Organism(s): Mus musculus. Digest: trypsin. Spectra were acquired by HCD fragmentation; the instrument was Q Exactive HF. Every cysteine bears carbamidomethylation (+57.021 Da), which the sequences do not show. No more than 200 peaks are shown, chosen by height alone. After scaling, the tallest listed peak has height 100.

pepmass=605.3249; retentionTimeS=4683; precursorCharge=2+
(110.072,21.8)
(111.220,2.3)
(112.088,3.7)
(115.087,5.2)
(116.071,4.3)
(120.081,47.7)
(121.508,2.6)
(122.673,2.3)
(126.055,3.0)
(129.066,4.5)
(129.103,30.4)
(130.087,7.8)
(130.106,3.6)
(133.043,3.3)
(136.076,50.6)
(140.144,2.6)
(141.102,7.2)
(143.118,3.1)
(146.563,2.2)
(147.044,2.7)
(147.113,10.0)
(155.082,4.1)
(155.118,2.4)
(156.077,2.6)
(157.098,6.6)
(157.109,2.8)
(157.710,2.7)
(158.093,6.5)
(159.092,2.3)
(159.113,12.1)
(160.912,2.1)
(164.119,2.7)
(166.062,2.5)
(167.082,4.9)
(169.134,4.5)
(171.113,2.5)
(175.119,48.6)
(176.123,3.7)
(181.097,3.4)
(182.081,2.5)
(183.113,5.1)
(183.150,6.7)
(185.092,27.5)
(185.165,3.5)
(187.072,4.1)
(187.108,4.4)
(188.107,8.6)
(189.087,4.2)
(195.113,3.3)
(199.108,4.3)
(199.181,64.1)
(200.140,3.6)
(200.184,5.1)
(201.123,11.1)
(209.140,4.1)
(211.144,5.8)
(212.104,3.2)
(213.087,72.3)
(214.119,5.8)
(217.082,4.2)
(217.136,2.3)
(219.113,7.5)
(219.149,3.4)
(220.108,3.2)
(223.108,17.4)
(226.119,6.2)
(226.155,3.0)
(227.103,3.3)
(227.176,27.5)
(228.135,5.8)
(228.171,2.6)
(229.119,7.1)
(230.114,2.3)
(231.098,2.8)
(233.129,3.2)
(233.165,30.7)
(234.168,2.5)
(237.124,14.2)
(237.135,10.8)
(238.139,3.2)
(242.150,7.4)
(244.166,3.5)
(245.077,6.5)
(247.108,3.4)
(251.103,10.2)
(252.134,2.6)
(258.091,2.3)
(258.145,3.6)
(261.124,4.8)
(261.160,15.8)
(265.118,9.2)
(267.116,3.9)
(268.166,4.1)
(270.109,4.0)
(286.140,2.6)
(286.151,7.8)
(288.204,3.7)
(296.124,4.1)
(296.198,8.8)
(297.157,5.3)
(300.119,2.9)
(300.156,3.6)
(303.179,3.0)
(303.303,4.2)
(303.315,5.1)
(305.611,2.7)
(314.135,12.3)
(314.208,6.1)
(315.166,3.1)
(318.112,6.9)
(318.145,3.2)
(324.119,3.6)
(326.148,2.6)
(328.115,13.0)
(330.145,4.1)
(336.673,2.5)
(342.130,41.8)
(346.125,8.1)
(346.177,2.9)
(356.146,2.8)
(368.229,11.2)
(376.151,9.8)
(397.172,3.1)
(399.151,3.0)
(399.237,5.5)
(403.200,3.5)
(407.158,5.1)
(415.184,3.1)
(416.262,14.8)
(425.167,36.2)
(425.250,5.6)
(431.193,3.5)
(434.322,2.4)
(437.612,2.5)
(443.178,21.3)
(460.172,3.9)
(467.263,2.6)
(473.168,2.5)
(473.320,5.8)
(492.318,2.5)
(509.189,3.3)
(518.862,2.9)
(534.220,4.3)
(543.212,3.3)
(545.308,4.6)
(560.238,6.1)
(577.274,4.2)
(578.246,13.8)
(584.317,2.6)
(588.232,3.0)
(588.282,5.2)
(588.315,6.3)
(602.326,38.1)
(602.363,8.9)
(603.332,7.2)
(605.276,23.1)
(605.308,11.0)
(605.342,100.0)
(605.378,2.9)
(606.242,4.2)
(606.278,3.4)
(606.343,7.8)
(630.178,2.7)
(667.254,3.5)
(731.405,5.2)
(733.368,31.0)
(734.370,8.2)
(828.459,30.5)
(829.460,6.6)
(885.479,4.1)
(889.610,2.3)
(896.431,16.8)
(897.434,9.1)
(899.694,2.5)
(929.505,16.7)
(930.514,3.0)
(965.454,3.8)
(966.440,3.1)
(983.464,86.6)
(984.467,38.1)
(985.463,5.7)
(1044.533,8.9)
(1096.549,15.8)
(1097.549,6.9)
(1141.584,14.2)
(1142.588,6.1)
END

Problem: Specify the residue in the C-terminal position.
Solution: R, arginine.

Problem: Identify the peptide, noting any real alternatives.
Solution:
#1 ILSYMGELQR (0.90)

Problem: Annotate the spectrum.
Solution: 112.09 imm(R-17); 136.08 imm(Y); 157.11 y1-18; 158.09 y1-17; 175.12 y1; 176.12 y1 M+1; 199.18 a2; 200.18 a2 M+1; 227.18 b2; 286.15 y2-17; 296.20 b3-18; 300.16 int. GEL; 303.18 y2; 314.21 b3; 318.11 int. MGE; 399.24 y3-17; 416.26 y3; 545.31 y4; 584.32 y5-18; 602.33 y5; 603.33 y5 M+1; 733.37 y6; 734.37 y6 M+1; 896.43 y7; 897.43 y7 M+1; 965.45 y8-18; 966.44 y8-17; 983.46 y8; 984.47 y8 M+1; 985.46 y8 M+2; 1096.55 y9; 1097.55 y9 M+1

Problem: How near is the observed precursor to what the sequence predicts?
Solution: A theoretical m/z of 605.3184 puts the error at +10.7 ppm.